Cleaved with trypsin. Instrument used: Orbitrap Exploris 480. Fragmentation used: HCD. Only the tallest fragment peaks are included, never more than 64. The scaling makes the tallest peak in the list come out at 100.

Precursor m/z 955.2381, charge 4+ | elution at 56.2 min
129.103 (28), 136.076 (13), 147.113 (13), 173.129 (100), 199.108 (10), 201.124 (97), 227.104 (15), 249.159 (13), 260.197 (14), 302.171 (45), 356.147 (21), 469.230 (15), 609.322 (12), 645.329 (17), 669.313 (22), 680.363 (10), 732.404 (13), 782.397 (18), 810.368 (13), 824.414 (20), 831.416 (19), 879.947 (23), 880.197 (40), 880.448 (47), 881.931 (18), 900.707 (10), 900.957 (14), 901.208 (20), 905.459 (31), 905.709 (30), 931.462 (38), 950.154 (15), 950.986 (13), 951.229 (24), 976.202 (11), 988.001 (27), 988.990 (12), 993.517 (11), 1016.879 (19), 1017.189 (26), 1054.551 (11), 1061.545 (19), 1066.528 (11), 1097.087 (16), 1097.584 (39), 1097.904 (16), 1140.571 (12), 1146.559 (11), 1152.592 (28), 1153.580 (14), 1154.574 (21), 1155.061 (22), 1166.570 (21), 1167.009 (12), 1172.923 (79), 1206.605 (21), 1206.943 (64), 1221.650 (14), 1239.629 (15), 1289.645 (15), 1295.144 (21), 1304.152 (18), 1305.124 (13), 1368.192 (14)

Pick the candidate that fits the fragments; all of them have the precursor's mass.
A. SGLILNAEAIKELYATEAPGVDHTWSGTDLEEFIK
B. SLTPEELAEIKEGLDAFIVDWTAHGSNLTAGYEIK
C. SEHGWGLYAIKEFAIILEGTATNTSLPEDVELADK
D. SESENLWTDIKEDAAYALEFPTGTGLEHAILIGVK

Option B. Ion matches (b and y): 2 for A, 23 for B, 1 for C and 1 for D.

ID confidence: 0.99
Assigned peaks:
mz,ion
129.103,y1-18
136.076,Y immonium
147.113,y1
173.129,a2
199.108,internal TP
201.124,b2
227.104,internal PE
260.197,y2
302.171,b3
356.147,internal PEE
469.230,internal PEEL
609.322,y5
645.329,y12^2
669.313,internal PEELAE
680.363,y6
824.414,y15^2
879.947,y32^4
880.197,y32^4 13C
880.448,y32^4 13C2
881.931,y16^2
931.462,y17^2
950.154,y26^3
950.986,parent-17^4
951.229,parent-17^4 13C
988.001,y18^2
1054.551,y29^3
1061.545,y19^2
1140.571,y31^3
1152.592,y11
1154.574,y21^2
1172.923,y32^3
1206.605,y33^3
1206.943,y33^3 13C
1239.629,y23^2
1289.645,y12
1295.144,y24-18^2
1304.152,y24^2
1368.192,y25^2